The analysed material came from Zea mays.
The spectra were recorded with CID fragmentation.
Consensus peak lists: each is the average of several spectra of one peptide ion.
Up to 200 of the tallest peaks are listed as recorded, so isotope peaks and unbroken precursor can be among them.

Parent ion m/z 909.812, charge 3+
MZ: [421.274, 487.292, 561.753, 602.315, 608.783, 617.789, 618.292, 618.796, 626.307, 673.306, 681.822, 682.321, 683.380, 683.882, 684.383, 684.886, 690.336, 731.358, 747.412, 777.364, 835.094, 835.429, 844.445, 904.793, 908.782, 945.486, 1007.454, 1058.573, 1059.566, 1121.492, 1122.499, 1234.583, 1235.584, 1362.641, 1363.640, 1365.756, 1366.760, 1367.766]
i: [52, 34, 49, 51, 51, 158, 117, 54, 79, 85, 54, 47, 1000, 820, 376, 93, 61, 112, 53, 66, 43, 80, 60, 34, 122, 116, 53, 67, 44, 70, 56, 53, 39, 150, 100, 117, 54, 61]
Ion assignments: 487.292 [y4], 602.315 [y5], 731.358 [y6], 844.445 [y7], 945.486 [y8], 1058.573 [y9], 1365.756 [y12], 683.380 [y12²⁺], 747.412 [y13²⁺], 690.336 [b6], 777.364 [b7], 1007.454 [b9], 1121.492 [b10], 1234.583 [b11], 1362.641 [b12], 673.306 [b6-NH3], 421.274 [internal-PPIL], 683.882 [y12²⁺+i], 684.383 [y12²⁺+2i], 684.886 [y12²⁺+3i], 1059.566 [y9+i], 1122.499 [b10+i], 1235.584 [b11+i], 1363.640 [b12+i], 1366.760 [y12+i], 1367.766 [y12+2i]
Top hit: QAVVEYSTENLQPPILTIEDAIQR
Posterior probability: 0.99
Alternative assignments: none
Molecular formula: C120H195N31O41
Theoretical neutral mass: 2726.4127 Da
Explained intensity: 81%
Bond coverage: 12 of 23
Protein: Indole-3-acetaldehyde oxidase (AO1, O23887)
Residues: 699-722
Order not fixed by the main ion series: Q1-Y6, T8-E9, P13-I15, A21-R24